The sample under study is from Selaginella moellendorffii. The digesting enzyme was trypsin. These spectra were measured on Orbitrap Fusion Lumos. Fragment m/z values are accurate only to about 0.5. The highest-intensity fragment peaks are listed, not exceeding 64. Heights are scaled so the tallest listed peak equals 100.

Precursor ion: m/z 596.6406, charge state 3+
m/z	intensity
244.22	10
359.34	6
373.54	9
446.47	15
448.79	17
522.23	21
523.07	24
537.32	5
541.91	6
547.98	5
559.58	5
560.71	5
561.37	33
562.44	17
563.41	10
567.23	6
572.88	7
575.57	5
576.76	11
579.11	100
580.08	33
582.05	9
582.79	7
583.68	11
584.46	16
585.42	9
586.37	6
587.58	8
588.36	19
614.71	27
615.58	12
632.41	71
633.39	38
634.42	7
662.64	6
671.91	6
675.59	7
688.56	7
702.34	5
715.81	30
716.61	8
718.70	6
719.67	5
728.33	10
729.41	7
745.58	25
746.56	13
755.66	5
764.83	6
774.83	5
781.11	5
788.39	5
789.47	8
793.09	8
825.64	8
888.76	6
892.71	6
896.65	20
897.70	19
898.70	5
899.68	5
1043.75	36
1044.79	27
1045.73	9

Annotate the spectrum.
mz,ion
244.22,y2
359.34,y3
446.47,y4
561.37,y5
632.41,y6
745.58,y7
373.54,y7^2
892.71,y8
675.59,y13^2
825.64,b8
896.65,b9
448.79,b9^2
1043.75,b10
579.11,b11^2
614.71,b12^2
715.81,b14^2
633.39,y6 isotope
746.56,y7 isotope
1044.79,b10 isotope

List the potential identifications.
DPILGVTEAFLADSDPK
Confidence: 99%

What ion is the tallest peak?
The m/z 579.11 peak is b11^2, meaning the first 11 residues (DPILGVTEAFL), charge 2+.

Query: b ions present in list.
b8, b9, b10, b11, b12 and b14.

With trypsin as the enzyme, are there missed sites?
None present.